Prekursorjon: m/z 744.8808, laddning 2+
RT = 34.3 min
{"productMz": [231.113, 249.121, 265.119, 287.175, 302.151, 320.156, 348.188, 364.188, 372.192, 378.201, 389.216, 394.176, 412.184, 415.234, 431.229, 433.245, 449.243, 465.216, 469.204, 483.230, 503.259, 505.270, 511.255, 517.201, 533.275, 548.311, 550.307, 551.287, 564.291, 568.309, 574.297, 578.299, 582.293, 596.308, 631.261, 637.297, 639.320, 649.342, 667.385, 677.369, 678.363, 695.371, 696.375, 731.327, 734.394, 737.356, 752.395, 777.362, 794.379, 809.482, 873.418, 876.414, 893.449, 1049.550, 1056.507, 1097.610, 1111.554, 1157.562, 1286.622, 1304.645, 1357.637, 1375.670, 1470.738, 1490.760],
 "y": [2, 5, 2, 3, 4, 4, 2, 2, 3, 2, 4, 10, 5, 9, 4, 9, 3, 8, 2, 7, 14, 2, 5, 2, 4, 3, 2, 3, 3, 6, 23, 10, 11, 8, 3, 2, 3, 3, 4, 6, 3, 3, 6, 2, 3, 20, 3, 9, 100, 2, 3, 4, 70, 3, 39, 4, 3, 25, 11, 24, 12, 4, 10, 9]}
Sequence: IAFTYVGYANQNK
How sure: very strong, 99%
Theoretical neutral mass: 1487.7409 Da | Precursor error: +4.1 ppm | Explained intensity: 76% | Bond coverage: 10 of 12 | Protein: Iron complex outermembrane recepter protein (SAMN05444388_101631, A0A1M5H058) | Order not fixed by the main ion series: Q11-K13
Explained peaks:
* 794.379 = y7
* 893.449 = y8
* 1056.507 = y9
* 1157.562 = y10
* 1304.645 = y11
* 574.297 = y5
* 737.356 = y6
* 503.259 = y4
* 1357.637 = y12-H2O
* 1286.622 = y11-H2O
* 578.299 = b5-H2O
* 394.176 = internal FTY-H2O
* 777.362 = y7-NH3
* 433.245 = b4
* 415.234 = b4-H2O
* 596.308 = b5
* 677.369 = b6-H2O
* 511.255 = internal FTYV
* 412.184 = internal FTY
* 667.385 = a6
* 389.216 = y3
* 1375.670 = y12
* 876.414 = y8-NH3
* 752.395 = b7
* 372.192 = y3-NH3
* 734.394 = b7-H2O
* 695.371 = b6
* 364.188 = internal TYV
* 265.119 = internal TY

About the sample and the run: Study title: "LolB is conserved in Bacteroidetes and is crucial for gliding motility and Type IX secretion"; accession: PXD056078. The biological material was derived from Flavobacterium johnsoniae. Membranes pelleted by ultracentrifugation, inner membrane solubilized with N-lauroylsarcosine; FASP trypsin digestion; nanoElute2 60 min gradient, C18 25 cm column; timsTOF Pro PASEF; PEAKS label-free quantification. Proteolysis: trypsin. These spectra were measured on timsTOF Pro.